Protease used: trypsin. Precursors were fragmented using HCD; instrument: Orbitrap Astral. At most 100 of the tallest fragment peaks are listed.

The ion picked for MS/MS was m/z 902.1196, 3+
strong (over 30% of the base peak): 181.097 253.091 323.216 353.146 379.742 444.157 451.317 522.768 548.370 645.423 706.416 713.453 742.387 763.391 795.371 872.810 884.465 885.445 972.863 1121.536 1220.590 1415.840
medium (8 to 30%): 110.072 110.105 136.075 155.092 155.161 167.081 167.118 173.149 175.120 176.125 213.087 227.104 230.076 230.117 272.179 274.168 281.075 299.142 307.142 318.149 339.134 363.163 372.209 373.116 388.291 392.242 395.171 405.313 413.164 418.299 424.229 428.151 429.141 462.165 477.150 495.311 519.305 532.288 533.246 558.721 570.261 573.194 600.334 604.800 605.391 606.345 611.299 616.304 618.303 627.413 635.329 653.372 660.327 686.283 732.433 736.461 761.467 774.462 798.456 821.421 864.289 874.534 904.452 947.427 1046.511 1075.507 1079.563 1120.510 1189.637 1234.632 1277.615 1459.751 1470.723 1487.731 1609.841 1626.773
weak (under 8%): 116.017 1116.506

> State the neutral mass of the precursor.
Neutral mass = 3 × (m/z − 1.00728) = 2703.337 Da.

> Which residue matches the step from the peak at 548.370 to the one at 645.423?
Delta = 97.053; match: proline (P) (residue mass 97.053).

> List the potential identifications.
- [TMTpro]-SQDQWDGVGPLPDC[Carbamidomethyl]AEPPK[TMTpro] (99%)

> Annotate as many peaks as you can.
y1 (451.317), y2 (548.370), y3 (645.423), y3^2+ (323.216), y4 (774.462), b1 (392.242), b3 (635.329), b4 (763.391), b7 (1121.536), b8 (1220.590), b9 (1277.615), b11 (1487.731), y3-H2O (627.413), b3-NH3 (618.303), b11-NH3 (1470.723), a11 (1459.751), int PDC[Carbamidomethyl] (373.116), int PDC[Carbamidomethyl]AE (573.194)

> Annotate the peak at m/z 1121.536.
m/z 1121.536 = b7; the first 7 residues (SQDQWDG), charge 1+.